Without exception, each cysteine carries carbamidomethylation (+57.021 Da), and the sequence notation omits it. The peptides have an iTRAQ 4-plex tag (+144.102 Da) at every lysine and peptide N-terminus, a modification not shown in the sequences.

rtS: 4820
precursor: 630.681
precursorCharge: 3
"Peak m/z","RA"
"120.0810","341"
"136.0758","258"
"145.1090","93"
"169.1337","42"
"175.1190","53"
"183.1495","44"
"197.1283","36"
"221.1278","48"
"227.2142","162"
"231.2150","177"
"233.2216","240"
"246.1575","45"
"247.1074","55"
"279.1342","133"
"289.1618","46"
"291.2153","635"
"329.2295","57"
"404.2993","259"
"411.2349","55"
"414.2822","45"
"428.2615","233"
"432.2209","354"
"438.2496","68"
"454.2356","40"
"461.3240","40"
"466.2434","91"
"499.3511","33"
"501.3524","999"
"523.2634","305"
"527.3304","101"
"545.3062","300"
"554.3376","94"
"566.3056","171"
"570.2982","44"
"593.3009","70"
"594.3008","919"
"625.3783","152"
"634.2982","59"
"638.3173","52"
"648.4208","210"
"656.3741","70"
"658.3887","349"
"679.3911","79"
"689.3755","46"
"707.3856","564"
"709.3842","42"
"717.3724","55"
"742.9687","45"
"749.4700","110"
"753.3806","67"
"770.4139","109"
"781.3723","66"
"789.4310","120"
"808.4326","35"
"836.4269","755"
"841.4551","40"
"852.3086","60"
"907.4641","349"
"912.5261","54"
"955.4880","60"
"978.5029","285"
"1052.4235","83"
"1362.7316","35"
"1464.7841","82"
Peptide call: TGYGAIEAAYTFPIK
Reliability: 99%
Modifications: only the fixed ones
Formula: C84[13C]6H136N18[15N]2O24
Monoisotopic mass: 1889.0178 Da
Peak annotations: 120.08 = imm(F), 136.08 = imm(Y), 145.11 = intact tag, 246.16 = b1, 291.22 = y1, 404.30 = y2, 438.25 = a3, 466.24 = b3, 501.35 = y3, 523.26 = b4, 566.31 = a5, 594.30 = b5, 648.42 = y4, 679.39 = a6, 689.38 = b6-H2O, 707.39 = b6, 749.47 = y5, 808.43 = a7, 836.43 = b7, 907.46 = b8, 912.53 = y6, 978.50 = b9

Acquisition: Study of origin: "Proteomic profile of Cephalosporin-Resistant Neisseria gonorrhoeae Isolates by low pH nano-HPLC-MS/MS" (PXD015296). Taxon: Neisseria gonorrhoeae. Conditions of this sample: material: cells; medium: GC agar; time: 20 h growth; extract: whole-cell lysate, tryptic peptides; itraq channels: reference strain ATCC 49226 (114) and three cephalosporin-resistant clinical isolates (115, 116, 117). The protease used was trypsin. MS used: Q Exactive.